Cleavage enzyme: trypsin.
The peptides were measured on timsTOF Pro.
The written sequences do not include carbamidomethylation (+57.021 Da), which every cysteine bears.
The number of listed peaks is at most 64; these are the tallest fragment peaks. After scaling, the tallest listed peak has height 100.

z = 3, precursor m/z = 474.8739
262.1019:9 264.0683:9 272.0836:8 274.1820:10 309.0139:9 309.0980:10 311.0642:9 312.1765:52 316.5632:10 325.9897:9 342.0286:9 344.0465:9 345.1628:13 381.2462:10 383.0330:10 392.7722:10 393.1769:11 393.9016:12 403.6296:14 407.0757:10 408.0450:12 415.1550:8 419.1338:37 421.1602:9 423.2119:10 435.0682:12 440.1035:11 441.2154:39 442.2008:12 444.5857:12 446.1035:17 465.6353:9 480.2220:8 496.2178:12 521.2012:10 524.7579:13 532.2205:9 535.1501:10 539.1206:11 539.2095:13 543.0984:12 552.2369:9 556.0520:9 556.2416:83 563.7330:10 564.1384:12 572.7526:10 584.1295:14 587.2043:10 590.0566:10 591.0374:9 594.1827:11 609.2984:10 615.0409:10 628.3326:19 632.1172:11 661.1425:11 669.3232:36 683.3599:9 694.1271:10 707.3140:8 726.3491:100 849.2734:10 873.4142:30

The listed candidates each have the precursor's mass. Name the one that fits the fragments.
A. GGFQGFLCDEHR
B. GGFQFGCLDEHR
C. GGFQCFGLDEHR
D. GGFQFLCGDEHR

Pick C, GGFQCFGLDEHR.

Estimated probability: 0.99
Assignments:
312.1765: y2
423.2119: y3-H2O
441.2154: y3
539.2095: y4-NH3
556.2416: y4
669.3232: y5
726.3491: y6
873.4142: y7